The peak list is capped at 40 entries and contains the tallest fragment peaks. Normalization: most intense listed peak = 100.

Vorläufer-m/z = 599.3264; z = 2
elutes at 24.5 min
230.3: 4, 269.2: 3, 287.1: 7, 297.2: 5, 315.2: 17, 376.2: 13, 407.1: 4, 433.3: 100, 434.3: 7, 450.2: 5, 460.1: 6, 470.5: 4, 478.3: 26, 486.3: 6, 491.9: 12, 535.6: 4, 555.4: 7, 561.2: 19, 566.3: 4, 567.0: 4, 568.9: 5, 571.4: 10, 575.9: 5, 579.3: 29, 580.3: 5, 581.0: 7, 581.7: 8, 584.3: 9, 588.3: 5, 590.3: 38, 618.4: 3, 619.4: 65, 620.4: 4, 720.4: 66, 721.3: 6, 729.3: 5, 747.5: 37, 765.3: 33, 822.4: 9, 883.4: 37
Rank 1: SGAVYTWGK[+229.1629] (confident, 99%)
Molecular formula: C53[13C]4H85N12[15N]O15; Monoisotopic mass: 1196.6393 Da; Mass error: -0.8 ppm; Intensity explained: 78%; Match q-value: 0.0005; Observed mass: 1196.638 Da; Order not fixed by the main ion series: S1-A3
Peak labels:
230.3: 4 (?), 269.2: 3 (?), 287.1: 7 (?), 297.2: 5 (b4-H2O), 315.2: 17 (b4), 376.2: 13 (y1), 407.1: 4 (?), 433.3: 100 (y2), 434.3: 7 (y2 13C), 450.2: 5 (a5), 460.1: 6 (b5-H2O), 470.5: 4 (?), 478.3: 26 (b5), 486.3: 6 (?), 491.9: 12 (y6++), 535.6: 4 (?), 555.4: 7 (?), 561.2: 19 (b6-H2O), 566.3: 4 (?), 567.0: 4 (?), 568.9: 5 (?), 571.4: 10 (?), 575.9: 5 (?), 579.3: 29 (b6), 580.3: 5 (b6 13C), 581.0: 7 (?), 581.7: 8 (?), 584.3: 9 (?), 588.3: 5 (?), 590.3: 38 (parent-H2O++), 618.4: 3 (?), 619.4: 65 (y3), 620.4: 4 (y3 13C), 720.4: 66 (y4), 721.3: 6 (y4 13C), 729.3: 5 (?), 747.5: 37 (?), 765.3: 33 (b7), 822.4: 9 (b8), 883.4: 37 (y5)

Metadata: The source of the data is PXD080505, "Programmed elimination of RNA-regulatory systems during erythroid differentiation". Organisms in this study: Homo sapiens and Mus musculus. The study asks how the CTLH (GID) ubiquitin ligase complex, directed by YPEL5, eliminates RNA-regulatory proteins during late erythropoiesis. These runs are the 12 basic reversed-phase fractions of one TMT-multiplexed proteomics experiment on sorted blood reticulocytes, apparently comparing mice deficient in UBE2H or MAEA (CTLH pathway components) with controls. Conditions of this sample: material: sorted blood reticulocytes; method: TMT multiplexed, SPS-MS3 with FAIMS; fraction: BPRP fraction 05. Proteins were subjected to digestion with trypsin. The spectra were recorded with CID fragmentation. Expect fragment mass errors of up to 0.5 m/z.